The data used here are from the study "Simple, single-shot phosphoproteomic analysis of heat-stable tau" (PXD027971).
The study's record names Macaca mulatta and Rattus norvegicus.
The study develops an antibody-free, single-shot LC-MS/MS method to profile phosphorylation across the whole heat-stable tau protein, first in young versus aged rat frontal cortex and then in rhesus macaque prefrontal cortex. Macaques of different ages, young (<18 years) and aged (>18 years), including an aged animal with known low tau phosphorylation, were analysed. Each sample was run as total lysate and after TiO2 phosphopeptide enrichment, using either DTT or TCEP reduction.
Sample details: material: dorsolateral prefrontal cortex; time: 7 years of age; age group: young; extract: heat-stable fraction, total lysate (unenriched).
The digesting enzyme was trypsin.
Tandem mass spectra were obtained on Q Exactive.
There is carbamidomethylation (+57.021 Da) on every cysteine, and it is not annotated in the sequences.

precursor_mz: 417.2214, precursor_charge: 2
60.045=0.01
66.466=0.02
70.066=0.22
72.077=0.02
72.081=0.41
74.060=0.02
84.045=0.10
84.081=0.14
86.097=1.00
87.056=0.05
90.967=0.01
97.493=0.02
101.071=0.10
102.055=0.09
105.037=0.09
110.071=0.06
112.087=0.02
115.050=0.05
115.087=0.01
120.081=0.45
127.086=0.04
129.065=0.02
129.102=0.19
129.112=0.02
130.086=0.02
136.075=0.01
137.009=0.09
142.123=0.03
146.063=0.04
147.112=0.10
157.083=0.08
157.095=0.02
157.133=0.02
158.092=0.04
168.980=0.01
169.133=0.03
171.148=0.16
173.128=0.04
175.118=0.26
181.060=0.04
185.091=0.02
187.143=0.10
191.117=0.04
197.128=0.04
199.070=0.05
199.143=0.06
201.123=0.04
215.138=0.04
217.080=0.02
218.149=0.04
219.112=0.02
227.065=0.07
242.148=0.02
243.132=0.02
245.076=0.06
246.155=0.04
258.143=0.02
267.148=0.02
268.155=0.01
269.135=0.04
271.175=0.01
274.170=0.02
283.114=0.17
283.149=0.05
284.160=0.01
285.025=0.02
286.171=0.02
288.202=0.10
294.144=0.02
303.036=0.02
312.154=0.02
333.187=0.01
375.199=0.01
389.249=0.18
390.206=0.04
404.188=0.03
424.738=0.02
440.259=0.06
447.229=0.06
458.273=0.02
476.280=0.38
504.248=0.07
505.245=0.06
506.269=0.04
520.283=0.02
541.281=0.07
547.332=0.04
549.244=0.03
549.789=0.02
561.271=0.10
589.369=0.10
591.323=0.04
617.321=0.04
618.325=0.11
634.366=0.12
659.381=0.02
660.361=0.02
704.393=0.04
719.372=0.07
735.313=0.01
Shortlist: {"EDLSTLR": 0.99}
Modified residues: none | Cleavages seen: 6 of 6 | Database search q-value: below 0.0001 | Neutral mass: 832.428 Da
Fragment ions: y1 175.118 | y2 288.202 | y3 389.249 | y4 476.280 | y5 589.369 | y6 704.393 | b2 245.076 | y1-NH3 158.092 | y2-NH3 271.175 | y4-H2O 458.273 | b2-H2O 227.065 | a1 102.055 | a2 217.080 | Imm-S 60.045 | Imm-T 74.060 | Imm-E-H2O 84.045 | Imm-L/I 86.097 | Imm-R-NH3 112.087 | Imm-R 129.112